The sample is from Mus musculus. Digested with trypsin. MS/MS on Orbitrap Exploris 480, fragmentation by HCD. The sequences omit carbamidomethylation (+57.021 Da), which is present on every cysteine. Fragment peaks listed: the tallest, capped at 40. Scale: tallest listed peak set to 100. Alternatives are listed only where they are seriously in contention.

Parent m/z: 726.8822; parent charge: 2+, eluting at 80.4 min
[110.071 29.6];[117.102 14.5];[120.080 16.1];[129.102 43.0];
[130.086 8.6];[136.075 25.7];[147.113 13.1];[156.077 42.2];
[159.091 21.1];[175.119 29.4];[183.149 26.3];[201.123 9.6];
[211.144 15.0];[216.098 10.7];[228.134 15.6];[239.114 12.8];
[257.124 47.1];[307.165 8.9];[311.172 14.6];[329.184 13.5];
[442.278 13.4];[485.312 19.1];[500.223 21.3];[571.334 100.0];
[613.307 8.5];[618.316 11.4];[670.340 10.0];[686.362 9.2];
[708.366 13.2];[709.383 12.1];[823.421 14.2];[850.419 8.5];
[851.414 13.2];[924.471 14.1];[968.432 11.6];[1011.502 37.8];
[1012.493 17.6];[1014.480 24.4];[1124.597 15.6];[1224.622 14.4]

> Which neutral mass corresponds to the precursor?
1451.750 Da [(m/z − 1.00728) × 2].

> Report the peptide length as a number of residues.
Length: 12 residues.

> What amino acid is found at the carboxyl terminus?
That is arginine (R).

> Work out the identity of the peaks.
{"imm(H)": 110.071, "imm(W)": 159.091, "y1": 175.119, "PL-CO internal": 183.149, "b2": 201.123, "PL internal": 211.144, "SQ internal": 216.098, "TH internal": 239.114, "b3-H2O": 311.172, "b3": 329.184, "y4": 571.334, "y10-NH3(2+)": 618.316, "y11(2+)": 670.340, "y5": 686.362, "y6": 823.421, "y7": 924.471, "y8": 1011.502, "y9": 1124.597}

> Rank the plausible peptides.
LSQLSTHDPLWR
P(correct): 99%
Other candidates: -

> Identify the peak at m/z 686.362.
The ion y5 accounts for m/z 686.362: the last 5 residues (DPLWR), charge 1+.

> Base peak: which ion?
The ion y4 accounts for m/z 571.334: the last 4 residues (PLWR), charge 1+.

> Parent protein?
F-box only protein 3 (Fbxo3, Q9DC63), residues 43 to 54.

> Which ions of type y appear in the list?
y1, y4, y5, y6, y7, y8, y9 and y11.